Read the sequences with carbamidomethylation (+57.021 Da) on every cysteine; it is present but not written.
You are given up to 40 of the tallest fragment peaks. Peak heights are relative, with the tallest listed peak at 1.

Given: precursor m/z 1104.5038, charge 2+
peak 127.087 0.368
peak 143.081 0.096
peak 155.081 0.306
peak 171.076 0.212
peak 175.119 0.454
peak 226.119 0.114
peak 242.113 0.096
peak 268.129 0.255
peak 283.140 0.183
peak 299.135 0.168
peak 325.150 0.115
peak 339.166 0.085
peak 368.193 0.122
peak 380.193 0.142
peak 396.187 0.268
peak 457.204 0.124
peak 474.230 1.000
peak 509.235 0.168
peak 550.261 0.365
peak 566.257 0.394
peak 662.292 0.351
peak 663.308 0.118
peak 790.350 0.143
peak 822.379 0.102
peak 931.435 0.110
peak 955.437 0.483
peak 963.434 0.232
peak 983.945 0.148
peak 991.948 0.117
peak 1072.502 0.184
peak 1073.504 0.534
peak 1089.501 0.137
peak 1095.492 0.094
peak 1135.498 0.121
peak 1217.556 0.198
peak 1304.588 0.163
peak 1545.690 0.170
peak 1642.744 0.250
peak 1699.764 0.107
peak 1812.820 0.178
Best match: GP[+15.9949]AGPP[+15.9949]GPP[+15.9949]GASGSP[+15.9949]GLQGMP[+15.9949]GER (uncertain); GPAGP[+15.9949]P[+15.9949]GPP[+15.9949]GASGSP[+15.9949]GLQGMP[+15.9949]GER (outside chance)
The site of the modification is ambiguous.
Observed mass: 2206.993 Da
Fragment assignments, assuming the first: y1 175.119 | y4 474.230 | y6 662.292 | y7 790.350 | y10 1073.504 | y12 1217.556 | y13 1304.588 | y16 1545.690 | y17 1642.744 | y18 1699.764 | y19 1812.820 | y20²⁺ 955.437 | y21²⁺ 983.945 | b2 171.076 | b3 242.113 | b4 299.135 | b5 396.187 | b6 509.235 | b7 566.257 | b8 663.308 | b14 1135.498 | y4-NH3 457.204 | a2 143.081 | a5 368.193 | precursor-H2O²⁺ 1095.492 | internal GP-CO 127.087 | internal GP 155.081 | internal AGP 226.119 | internal GPP[+15.9949] 268.129 | internal GPP[+15.9949]G 325.150 | internal P[+15.9949]AGP 339.166

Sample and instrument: Species listed for the study: Homo sapiens and Mus musculus. Sample conditions: strain: HEp3; material: tumor xenograft; health: head and neck squamous cell carcinoma; tumor state: dormant; extract: decellularized ECM-enriched insoluble fraction. The peptides result from digestion with trypsin. Acquisition was done on LTQ Orbitrap Velos.